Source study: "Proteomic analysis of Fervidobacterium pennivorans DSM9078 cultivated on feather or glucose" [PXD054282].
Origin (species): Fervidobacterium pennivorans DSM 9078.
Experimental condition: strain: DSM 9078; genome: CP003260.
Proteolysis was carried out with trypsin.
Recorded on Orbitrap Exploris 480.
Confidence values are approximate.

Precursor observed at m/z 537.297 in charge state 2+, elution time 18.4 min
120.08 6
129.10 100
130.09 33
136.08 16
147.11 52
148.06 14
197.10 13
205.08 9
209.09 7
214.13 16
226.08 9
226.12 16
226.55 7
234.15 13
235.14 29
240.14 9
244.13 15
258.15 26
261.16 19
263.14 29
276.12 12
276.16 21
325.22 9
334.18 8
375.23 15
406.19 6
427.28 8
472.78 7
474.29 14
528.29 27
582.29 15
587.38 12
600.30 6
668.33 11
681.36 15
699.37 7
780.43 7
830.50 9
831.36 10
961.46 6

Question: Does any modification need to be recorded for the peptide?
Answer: No, nothing to report.

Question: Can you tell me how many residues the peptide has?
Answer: Its length is 9 residues.

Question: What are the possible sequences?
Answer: ENDKIVVEK - 0.99

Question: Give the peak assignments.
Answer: 129.10 y1-H2O | 130.09 y1-NH3 | 147.11 y1 | 226.08 b2-H2O | 244.13 int(DK) | 258.15 y2-H2O | 276.16 y2 | 375.23 y3 | 472.78 y8 2+ | 474.29 y4 | 528.29 precursor-H2O 2+ | 582.29 b5-H2O | 587.38 y5 | 600.30 b5 | 681.36 b6-H2O | 699.37 b6 | 780.43 b7-H2O | 830.50 y7

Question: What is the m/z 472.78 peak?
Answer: The signal at m/z 472.78 corresponds to y8 2+, namely the last 8 residues (NDKIVVEK), charge 2+.

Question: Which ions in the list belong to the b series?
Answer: b5 and b6.

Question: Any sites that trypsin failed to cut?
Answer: The count is 1, after K4.

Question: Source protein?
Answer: Stage II sporulation protein E (SpoIIE) (Ferpe_0858, H9UBS9), residues 236 to 244.